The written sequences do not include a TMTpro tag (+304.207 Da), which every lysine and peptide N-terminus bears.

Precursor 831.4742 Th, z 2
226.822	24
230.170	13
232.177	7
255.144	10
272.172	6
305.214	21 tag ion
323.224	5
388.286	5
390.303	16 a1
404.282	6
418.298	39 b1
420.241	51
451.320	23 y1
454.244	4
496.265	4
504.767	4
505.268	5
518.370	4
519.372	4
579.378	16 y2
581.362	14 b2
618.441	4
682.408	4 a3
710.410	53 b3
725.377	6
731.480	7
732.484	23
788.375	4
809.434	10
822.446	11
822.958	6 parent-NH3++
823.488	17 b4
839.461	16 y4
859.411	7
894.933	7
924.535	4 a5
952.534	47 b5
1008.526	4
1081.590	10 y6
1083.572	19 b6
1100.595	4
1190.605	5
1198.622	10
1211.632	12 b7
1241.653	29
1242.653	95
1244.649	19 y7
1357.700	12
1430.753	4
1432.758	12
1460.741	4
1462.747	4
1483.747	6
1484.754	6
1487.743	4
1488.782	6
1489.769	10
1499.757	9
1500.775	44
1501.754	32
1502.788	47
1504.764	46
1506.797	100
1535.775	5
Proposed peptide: LYELEMQK
Est. probability: 99%
Modified residues: only the fixed ones | Molecular formula: C63[13C]14H126N12[15N]4O21S | Theoretical neutral mass: 1660.9355 Da | Share of listed intensity explained: 32% | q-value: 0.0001

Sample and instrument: Proteins were digested with trypsin. Data acquired on Orbitrap Fusion Lumos.